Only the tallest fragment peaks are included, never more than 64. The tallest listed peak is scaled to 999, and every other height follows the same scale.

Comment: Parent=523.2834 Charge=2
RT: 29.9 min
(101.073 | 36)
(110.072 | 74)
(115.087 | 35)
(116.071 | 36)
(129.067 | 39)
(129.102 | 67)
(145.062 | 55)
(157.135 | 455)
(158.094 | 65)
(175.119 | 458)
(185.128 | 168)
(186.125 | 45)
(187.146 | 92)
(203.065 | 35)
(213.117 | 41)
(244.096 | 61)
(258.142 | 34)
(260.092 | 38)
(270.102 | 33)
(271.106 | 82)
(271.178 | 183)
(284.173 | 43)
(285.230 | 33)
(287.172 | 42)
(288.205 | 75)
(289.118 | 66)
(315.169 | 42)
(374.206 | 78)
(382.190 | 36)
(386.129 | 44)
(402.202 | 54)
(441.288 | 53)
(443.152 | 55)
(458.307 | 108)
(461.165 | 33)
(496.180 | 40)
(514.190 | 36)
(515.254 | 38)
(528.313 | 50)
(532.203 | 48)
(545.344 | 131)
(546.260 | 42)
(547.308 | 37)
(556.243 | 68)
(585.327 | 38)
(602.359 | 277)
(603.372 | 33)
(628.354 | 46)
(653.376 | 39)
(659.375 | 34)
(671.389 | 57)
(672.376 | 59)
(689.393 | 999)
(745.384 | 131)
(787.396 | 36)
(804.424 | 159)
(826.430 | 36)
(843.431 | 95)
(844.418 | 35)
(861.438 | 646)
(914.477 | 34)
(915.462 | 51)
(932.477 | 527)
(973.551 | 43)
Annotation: 689.393 y7, 861.438 y9, 932.477 y10, 175.119 y1, 157.135 a2, 602.359 y6, 271.178 y2-NH3, 185.128 b2, 804.424 y8, 545.344 y5, 458.307 y4, 843.431 y9-H2O, 288.205 y2, 158.094 y1-NH3, 672.376 y7-NH3, 671.389 y7-H2O, 145.062 internal SG, 441.288 y4-NH3, 915.462 y10-NH3, 528.313 y5-NH3, 129.067 internal AG, 585.327 y6-NH3, 787.396 y8-NH3, 844.418 y9-NH3, 203.065 internal DS, 914.477 y10-H2O
Best hit: IAGDSGSGILR, 99%
Calculated monoisotopic mass: 1044.5564 Da
Precursor mass error: -3.9 ppm
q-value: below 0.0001
Source protein: Ferritin (Cgl2526, Q8NMP2)
Organism: Corynebacterium glutamicum
Stretches of unproven order: G8-I9

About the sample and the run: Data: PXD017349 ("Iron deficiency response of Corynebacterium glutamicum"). Biological source: Corynebacterium glutamicum ATCC 13032. Sample details: strain: ATCC 13032; genotype: wild type; material: cells; medium: glucose minimal medium; time: late exponential phase; treatment: regular iron; dose: 36 µM iron. The proteins underwent trypsin digestion. These spectra were measured on TripleTOF 6600.